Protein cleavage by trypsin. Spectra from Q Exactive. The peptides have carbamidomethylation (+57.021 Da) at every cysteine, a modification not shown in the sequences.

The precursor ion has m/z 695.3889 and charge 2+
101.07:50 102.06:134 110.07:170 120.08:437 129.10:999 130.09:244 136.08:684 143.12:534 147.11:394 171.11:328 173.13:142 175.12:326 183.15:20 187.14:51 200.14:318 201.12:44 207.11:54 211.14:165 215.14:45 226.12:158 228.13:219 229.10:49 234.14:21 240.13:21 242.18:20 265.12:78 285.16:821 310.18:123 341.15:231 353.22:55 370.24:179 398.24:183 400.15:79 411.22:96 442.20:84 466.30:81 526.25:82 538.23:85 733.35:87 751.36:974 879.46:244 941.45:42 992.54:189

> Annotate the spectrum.
147.11 is y1 +K; 310.18 is y2 +Y; 411.22 is y3 +T; 526.25 is y4 +D; 751.36 is y6 +PQ; 879.46 is y7 +K; 992.54 is y8 +L; 171.11 is b2 +GL; 285.16 is b3 +N; 398.24 is b4 +I; 129.10 is y1-H2O; 130.09 is y1-NH3; 733.35 is y6-H2O; 143.12 is a2; 370.24 is a4; 200.14 is internal LN-CO; 226.12 is internal PQ; 228.13 is internal LN; 242.18 is internal LK; 265.12 is internal TY; 341.15 is internal PQD; 442.20 is internal PQDT; 101.07 is imm(Q); 136.08 is imm(Y)

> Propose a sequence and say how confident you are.
1) GLNILKPQDTYK: 99%

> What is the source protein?
Cytochrome b561 and DOMON domain-containing protein At3g25290 (At3g25290, Q9LSE7), residues 343 to 354 (shared; other genes: 3).

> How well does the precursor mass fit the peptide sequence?
-2.2 ppm, based on a calculated m/z of 695.3905.

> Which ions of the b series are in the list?
b2, b3 and b4.